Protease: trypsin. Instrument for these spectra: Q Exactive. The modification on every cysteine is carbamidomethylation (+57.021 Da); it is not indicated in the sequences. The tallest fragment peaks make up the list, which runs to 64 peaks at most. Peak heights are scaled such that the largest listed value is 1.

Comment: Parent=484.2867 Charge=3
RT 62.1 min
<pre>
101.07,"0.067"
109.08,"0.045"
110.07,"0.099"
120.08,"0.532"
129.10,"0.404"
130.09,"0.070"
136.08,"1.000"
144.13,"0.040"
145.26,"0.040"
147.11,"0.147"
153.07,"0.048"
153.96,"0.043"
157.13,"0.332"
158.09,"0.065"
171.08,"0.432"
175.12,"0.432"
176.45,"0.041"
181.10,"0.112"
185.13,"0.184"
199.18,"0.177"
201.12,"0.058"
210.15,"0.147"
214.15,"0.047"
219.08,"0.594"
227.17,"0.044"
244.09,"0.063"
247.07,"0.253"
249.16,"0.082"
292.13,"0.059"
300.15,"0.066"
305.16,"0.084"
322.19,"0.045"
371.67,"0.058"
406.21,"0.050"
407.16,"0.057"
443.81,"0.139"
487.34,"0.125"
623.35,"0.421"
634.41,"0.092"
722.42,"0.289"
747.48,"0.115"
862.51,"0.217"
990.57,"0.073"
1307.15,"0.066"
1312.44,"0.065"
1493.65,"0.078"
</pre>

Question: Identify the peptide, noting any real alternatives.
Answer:
1. LALYQDLFALKR (prob. 0.99)

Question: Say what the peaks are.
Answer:
m/z 101.07: imm(Q)
m/z 120.08: imm(F)
m/z 136.08: imm(Y)
m/z 157.13: a(2)
m/z 158.09: y(1)-NH3
m/z 175.12: y(1)
m/z 185.13: b(2)
m/z 244.09: int(QD)
m/z 292.13: int(YQ)
m/z 407.16: int(YQD)
m/z 487.34: y(4)
m/z 634.41: y(5)
m/z 747.48: y(6)
m/z 862.51: y(7)
m/z 990.57: y(8)

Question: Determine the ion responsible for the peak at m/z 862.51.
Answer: For m/z 862.51, the assignment is y(7): the last 7 residues (DLFALKR), charge 1+.

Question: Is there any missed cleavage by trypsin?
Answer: No cut occurred after K11, so the count is 1.